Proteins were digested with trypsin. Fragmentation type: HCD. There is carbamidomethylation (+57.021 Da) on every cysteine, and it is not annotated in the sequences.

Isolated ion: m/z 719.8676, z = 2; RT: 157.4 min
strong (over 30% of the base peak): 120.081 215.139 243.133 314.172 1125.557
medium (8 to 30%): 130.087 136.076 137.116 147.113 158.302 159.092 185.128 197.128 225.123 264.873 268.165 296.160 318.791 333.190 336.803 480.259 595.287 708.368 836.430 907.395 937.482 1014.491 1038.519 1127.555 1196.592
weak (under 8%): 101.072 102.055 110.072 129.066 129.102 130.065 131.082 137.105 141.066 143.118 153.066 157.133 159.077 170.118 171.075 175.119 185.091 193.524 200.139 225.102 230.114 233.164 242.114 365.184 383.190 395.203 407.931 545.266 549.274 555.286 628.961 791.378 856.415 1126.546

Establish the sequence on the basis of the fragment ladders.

The precursor, m/z 719.8676 with charge state 2+, has neutral mass 1437.721 Da.

Reading from the C-terminal end, the y series starts at water plus a proton (19.018):
y1 147.113: +128.095 = K
y2 333.190: +186.077 = W
y3 480.259: +147.069 = F
y4 595.287: +115.028 = D
y5 708.368: +113.081 = L/I
y6 836.430: +128.062 = Q
y7 937.482: +101.052 = T
y8 1038.519: +101.037 = T
y9 1125.557: +87.038 = S
y10 1196.592: +71.035 = A
Difference between MH+ and the last y ion: 242.14 = a mass that would fit E + L/I, or K + N

b ladder, read from the N-terminal end, beginning with a proton (1.007):
b2 243.133: +242.126 = a mass that would fit E + L/I, or K + N
b3 314.172: +71.039 = A

What the steps support is <gap 242.126>ASTTQLDFWK; they leave the rest open. Any L could be I.

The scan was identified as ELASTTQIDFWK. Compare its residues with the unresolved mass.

- EL: calculated 242.127, observed 242.126
Peptide mass: 1437.714 Da (calculated).

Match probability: 0.99
Peak annotations: 101.072 is imm(Q), 102.055 is a1, 120.081 is imm(F), 129.102 is y1-H2O, 130.087 is y1-NH3, 131.082 is int(AS-CO), 141.066 is int(AS-H2O), 147.113 is y1, 157.133 is int(LA-CO), 159.077 is int(AS), 159.092 is imm(W), 185.128 is int(LA), 215.139 is a2, 225.123 is b2-H2O, 230.114 is int(TQ), 243.133 is b2, 296.160 is b3-H2O, 314.172 is b3, 333.190 is y2, 383.190 is b4-H2O, 480.259 is y3, 595.287 is y4, 708.368 is y5, 836.430 is y6, 937.482 is y7, 1038.519 is y8, 1125.557 is y9, 1196.592 is y10